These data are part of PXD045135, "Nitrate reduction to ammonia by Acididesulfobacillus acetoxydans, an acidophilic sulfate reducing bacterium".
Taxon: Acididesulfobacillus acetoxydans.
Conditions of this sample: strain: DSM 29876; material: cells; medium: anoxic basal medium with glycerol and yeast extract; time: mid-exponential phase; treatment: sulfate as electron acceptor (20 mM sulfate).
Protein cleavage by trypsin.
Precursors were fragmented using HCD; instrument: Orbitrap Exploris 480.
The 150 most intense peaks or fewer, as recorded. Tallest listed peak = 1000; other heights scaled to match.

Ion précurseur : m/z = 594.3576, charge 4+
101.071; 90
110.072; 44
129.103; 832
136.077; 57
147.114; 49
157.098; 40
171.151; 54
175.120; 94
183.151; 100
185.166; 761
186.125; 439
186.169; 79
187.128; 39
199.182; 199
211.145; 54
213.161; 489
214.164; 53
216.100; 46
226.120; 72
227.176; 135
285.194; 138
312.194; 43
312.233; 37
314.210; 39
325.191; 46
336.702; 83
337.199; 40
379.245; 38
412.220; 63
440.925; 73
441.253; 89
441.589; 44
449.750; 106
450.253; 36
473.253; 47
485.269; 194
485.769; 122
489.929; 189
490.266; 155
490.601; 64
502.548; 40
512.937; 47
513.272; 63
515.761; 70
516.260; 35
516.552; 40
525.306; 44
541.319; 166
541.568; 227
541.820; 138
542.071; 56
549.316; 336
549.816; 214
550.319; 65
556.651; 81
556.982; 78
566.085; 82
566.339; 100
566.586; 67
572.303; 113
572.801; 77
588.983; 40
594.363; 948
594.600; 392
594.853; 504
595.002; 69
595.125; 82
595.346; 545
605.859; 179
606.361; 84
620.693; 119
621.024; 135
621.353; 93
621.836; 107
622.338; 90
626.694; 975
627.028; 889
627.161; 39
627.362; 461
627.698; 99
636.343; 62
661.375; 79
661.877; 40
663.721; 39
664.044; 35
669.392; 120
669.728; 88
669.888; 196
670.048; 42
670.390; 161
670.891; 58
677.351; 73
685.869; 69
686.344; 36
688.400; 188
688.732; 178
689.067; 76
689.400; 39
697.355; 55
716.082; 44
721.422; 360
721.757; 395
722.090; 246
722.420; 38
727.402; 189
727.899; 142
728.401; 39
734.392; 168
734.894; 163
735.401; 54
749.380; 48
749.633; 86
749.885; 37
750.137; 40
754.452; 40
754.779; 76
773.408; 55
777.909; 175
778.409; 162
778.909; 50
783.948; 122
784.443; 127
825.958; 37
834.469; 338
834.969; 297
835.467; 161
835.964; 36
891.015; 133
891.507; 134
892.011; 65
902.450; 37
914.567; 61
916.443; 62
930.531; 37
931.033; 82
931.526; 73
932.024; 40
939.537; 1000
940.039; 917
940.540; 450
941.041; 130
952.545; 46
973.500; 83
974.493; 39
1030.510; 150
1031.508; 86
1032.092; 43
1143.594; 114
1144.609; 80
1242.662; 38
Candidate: LVVGKPLTLDQLKAPEGVANRR (near certain)
Modifications: none
Calculated mass: 2373.3856 Da
Bond coverage: 16 of 21
Species: Acididesulfobacillus acetoxydans
Precursor neutral mass: 2373.401 Da
Order not fixed by the main ion series: P15-E16, G17-R21
Labelled peaks: imm Q (101.071), int. VG-CO (129.103), int. VG (157.098), y(1) (175.120), int. PL-CO (183.151), a(2) (185.166), int. GK (186.125), a(2) M+1 (186.169), int. GK M+1 (187.128), int. PL (211.145), b(2) (213.161), b(2) M+1 (214.164), int. VGK (285.194), int. PLT (312.194), b(3) (312.233), y(6)++ (336.702), y(8)++ (449.750), y(8)++ M+1 (450.253), y(9)++ (485.269), y(9)++ M+1 (485.769), y(19)++++ (516.552), y(20)++++ (541.319), y(20)++++ M+1 (541.568), y(20)++++ M+2 (541.820), y(20)++++ M+3 (542.071), y(10)++ (549.316), y(10)++ M+1 (549.816), y(10)++ M+2 (550.319), y(15)+++ (556.651), y(15)+++ M+1 (556.982), y(21)++++ (566.085), y(21)++++ M+1 (566.339), y(21)++++ M+2 (566.586), y(11)++ (605.859), y(11)++ M+1 (606.361), y(17)+++ (626.694), y(17)+++ M+1 (627.028), y(17)+++ M+2 (627.362), y(17)+++ M+3 (627.698), y(12)-NH3++ (661.375), y(12)-NH3++ M+1 (661.877), y(18)+++ (669.392), y(18)+++ M+1 (669.728), y(12)++ (669.888), y(12)++ M+1 (670.390), y(12)++ M+2 (670.891), y(19)+++ (688.400), y(19)+++ M+1 (688.732), y(19)+++ M+2 (689.067), y(19)+++ M+3 (689.400), y(20)+++ (721.422), y(20)+++ M+1 (721.757), y(20)+++ M+2 (722.090), y(20)+++ M+3 (722.420), y(13)++ (727.402), y(13)++ M+1 (727.899), y(13)++ M+2 (728.401), y(21)+++ (754.452), y(14)++ (783.948), y(14)++ M+1 (784.443), y(15)-NH3++ (825.958), y(15)++ (834.469), y(15)++ M+1 (834.969), y(15)++ M+2 (835.467), y(15)++ M+3 (835.964), y(16)++ (891.015), y(17)-H2O++ (930.531), y(17)-NH3++ (931.033), y(17)-NH3++ M+1 (931.526), y(17)-NH3++ M+2 (932.024), y(17)++ (939.537), y(17)++ M+1 (940.039), y(17)++ M+2 (940.540), y(17)++ M+3 (941.041), y(19)++ (1032.092)
Likely co-fragmented peptide: ILSPQVLGAEHYQVAR [z=3] - b(2) (227.176), b(3) (314.210), y(6) (773.408), y(7) (902.450), y(9) (1030.510), y(10) (1143.594), y(11) (1242.662)